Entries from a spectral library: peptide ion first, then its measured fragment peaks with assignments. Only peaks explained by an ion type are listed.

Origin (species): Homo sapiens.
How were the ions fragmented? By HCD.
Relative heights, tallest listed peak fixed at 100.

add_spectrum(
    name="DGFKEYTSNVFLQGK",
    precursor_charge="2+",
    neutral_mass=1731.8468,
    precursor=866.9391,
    mzs=[120.082, 129.103, 130.087, 136.076, 147.113, 186.125, 204.136, 276.173, 314.185, 315.167, 320.126, 332.195, 430.209, 445.278, 448.223, 462.236, 512.728, 559.254, 571.268, 577.266, 592.350, 691.418, 707.376, 740.329, 800.411, 805.463, 809.419, 841.381, 857.925, 858.424, 892.498, 993.543, 1042.452, 1123.510, 1124.507, 1141.522, 1156.609, 1267.629, 1268.639, 1285.654, 1288.596, 1384.657, 1401.685, 1413.732, 1529.726],
    intensities=[41, 100, 5, 4, 12, 7, 39, 13, 20, 25, 8, 32, 4, 32, 8, 5, 8, 17, 8, 32, 32, 9, 32, 15, 4, 10, 24, 9, 15, 19, 25, 35, 13, 3, 3, 14, 52, 4, 4, 49, 8, 3, 7, 4, 4],
    ion=["Imm-F", "y1-H2O+", "y1-NH3+", "Imm-Y", "y1+", "y2-H2O+", "y2+", "FK internal", "y3-H2O+", "y3-NH3+", "b3+", "y3+", "b4-H2O+", "y4+", "b4+", "GFKE internal", "b9-H2O++", "b5-H2O+", "b10++", "b5+", "y5+", "y6+", "y12++", "b6+", "y14-H2O++", "y7+", "y14++", "b7+", "prec-H2O++", "prec-NH3++", "y8+", "y9+", "b9+", "b10-H2O+", "b10-NH3+", "b10+", "y10+", "y11-H2O+", "y11-NH3+", "y11+", "b11+", "b12-NH3+", "b12+", "y12+", "b13+"]
)
Match confidence: almost certain, 99%

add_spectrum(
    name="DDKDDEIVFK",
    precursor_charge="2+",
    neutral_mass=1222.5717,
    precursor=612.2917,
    mzs=[120.081, 129.102, 130.086, 147.112, 231.061, 244.129, 276.170, 294.180, 341.145, 359.156, 360.105, 393.249, 456.171, 473.186, 474.180, 488.752, 497.265, 506.333, 546.270, 554.778, 589.211, 603.291, 603.784, 635.375, 700.244, 718.251, 750.398, 813.327, 831.331, 865.428, 930.402, 993.525],
    intensities=[41, 100, 29, 51, 7, 9, 12, 97, 9, 11, 13, 25, 11, 19, 21, 17, 49, 13, 8, 61, 12, 25, 22, 16, 7, 18, 26, 10, 24, 77, 22, 9],
    ion=["Imm-F", "y1-H2O+", "y1-NH3+", "y1+", "b2+", "DK internal", "y2-H2O+", "y2+", "b3-H2O+", "b3+", "DDE internal", "y3+", "b4-H2O+", "DDEI internal", "b4+", "y8-NH3++", "y8++", "y4+", "y9-NH3++", "y9++", "b5+", "prec-H2O++", "prec-NH3++", "y5+", "b6-H2O+", "b6+", "y6+", "b7-H2O+", "b7+", "y7+", "b8+", "y8+"]
)
Match confidence: almost certain, 99%

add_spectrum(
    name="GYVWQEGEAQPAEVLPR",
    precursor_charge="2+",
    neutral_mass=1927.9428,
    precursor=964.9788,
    mzs=[136.076, 159.092, 175.120, 193.098, 221.092, 255.146, 258.109, 258.162, 272.172, 286.155, 315.147, 320.161, 385.257, 397.211, 414.214, 444.187, 478.245, 484.325, 506.239, 613.367, 617.272, 634.299, 684.404, 703.353, 703.856, 746.318, 763.343, 781.458, 796.897, 805.405, 891.508, 892.496, 909.520, 949.419, 980.555, 1020.433, 1109.607, 1131.470, 1148.511, 1149.511, 1166.622, 1277.641, 1295.659, 1406.710, 1423.715, 1609.806],
    intensities=[2, 18, 5, 6, 19, 2, 5, 2, 29, 6, 14, 25, 22, 2, 5, 6, 2, 10, 14, 5, 6, 4, 2, 2, 3, 4, 5, 100, 2, 4, 2, 5, 24, 5, 32, 2, 10, 2, 4, 4, 51, 5, 42, 10, 18, 7],
    ion=["Imm-Y", "Imm-W", "y1+", "a2+", "b2+", "y2-NH3+", "QE internal", "VW-CO internal", "y2+", "VW internal", "WQ internal", "b3+", "y3+", "PAEV internal", "VWQ internal", "WQE internal", "a4+", "y4+", "b4+", "y5+", "b5-NH3+", "b5+", "y6+", "y13-H2O++", "y13-NH3++", "b6-NH3+", "b6+", "y7+", "y14-NH3++", "y14++", "y8-H2O+", "y8-NH3+", "y8+", "b8+", "y9+", "b9+", "y10+", "b10-NH3+", "b10+", "b10+ isotope", "y11+", "y12-H2O+", "y12+", "y13-NH3+", "y13+", "y14+"]
)
Match confidence: almost certain, 99%

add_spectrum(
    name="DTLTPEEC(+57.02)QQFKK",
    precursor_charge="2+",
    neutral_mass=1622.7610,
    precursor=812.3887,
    mzs=[120.081, 129.102, 130.086, 147.113, 181.097, 187.144, 189.087, 199.072, 199.108, 215.139, 217.082, 227.103, 275.207, 302.172, 312.156, 330.167, 356.146, 413.204, 417.154, 422.277, 431.214, 550.335, 597.285, 647.810, 772.296, 838.423, 967.465, 1096.509, 1176.546, 1193.563, 1294.605],
    intensities=[9, 31, 9, 15, 8, 13, 20, 20, 12, 25, 50, 10, 12, 7, 78, 18, 15, 8, 7, 7, 26, 9, 32, 8, 15, 16, 21, 10, 7, 100, 17],
    ion=["Imm-F", "y1-H2O+", "y1-NH3+", "y1+", "TP-H2O internal", "TL-CO internal", "a2+", "b2-H2O+", "TP internal", "TL internal", "b2+", "PE internal", "y2+", "a3+", "b3-H2O+", "b3+", "PEE internal", "b4-H2O+", "C(+57.02)QQ internal", "y3+", "b4+", "y4+", "y9++", "y10++", "PEEC(+57.02)QQ internal", "y6+", "y7+", "y8+", "y9-NH3+", "y9+", "y10+"]
)
Match confidence: almost certain, 99%

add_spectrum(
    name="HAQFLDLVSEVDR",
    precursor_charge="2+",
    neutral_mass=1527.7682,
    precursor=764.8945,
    mzs=[110.072, 120.082, 175.120, 181.109, 200.104, 209.104, 319.152, 337.163, 389.216, 456.234, 484.234, 597.314, 605.295, 694.333, 704.362, 712.346, 755.893, 817.450, 825.432, 924.508, 932.466, 1045.553, 1192.627, 1302.676, 1303.661, 1320.687, 1391.728],
    intensities=[53, 8, 28, 34, 6, 100, 47, 19, 5, 6, 16, 6, 24, 4, 14, 7, 7, 43, 4, 7, 31, 33, 52, 5, 23, 54, 47],
    ion=["Imm-H", "Imm-F", "y1+", "a2+", "AQ internal", "b2+", "b3-H2O+", "b3+", "y3+", "a4+", "b4+", "b5+", "y5+", "b6-H2O+", "y6+", "b6+", "prec-H2O++", "y7+", "b7+", "b8+", "y8+", "y9+", "y10+", "y11-H2O+", "y11-NH3+", "y11+", "y12+"]
)
Match confidence: almost certain, 99%